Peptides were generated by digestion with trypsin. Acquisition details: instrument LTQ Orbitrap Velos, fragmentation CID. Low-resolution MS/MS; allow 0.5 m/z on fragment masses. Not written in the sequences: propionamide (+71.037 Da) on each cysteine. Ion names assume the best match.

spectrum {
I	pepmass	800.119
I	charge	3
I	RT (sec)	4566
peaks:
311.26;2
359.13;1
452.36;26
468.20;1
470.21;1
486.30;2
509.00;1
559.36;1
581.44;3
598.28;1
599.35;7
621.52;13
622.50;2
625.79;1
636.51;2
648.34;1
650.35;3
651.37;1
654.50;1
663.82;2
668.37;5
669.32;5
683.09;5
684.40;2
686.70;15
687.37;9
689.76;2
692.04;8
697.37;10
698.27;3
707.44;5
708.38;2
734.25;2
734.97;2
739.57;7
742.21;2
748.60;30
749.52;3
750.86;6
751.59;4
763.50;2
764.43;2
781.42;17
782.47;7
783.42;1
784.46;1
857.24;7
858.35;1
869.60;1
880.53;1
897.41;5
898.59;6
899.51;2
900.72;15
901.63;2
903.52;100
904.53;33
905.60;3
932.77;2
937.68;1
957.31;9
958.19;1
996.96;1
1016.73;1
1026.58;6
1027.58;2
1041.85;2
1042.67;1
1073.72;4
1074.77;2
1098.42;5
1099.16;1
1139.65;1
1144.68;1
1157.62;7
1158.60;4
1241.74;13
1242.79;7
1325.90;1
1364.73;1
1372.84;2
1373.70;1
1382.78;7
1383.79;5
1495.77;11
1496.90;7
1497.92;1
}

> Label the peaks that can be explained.
y6	636.51
y7	707.44
y9	903.52
y9^2+	452.36
y11	1073.72
y12	1144.68
y13	1241.74
y13^2+	621.52
y14^2+	686.70
y15^2+	750.86
y17^2+	857.24
y18^2+	900.72
y19^2+	957.31
b5	486.30
b6	599.35
b9	898.59
b10	1026.58
b11	1157.62
b14	1382.78
b14^2+	692.04
b15	1495.77
b15^2+	748.60
b7-H2O	668.37
b8-H2O	781.42
b15-H2O^2+	739.57
y7 isotope	708.38
b8-H2O isotope	782.47
b9 isotope	899.51
y9 isotope	904.53
b10 isotope	1027.58
y11 isotope	1074.77
b11 isotope	1158.60
y13 isotope	1242.79
b14 isotope	1383.79
b15 isotope	1496.90

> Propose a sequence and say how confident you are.
1. GLDSLLSIVQMPAGIPVATFAIGK 99%

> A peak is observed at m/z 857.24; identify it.
The ion at m/z 857.24 is y17^2+, corresponding to the last 17 residues (IVQMPAGIPVATFAIGK), charge 2+.

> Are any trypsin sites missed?
No missed cleavages.

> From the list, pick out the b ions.
b5, b6, b9, b10, b11, b14 and b15.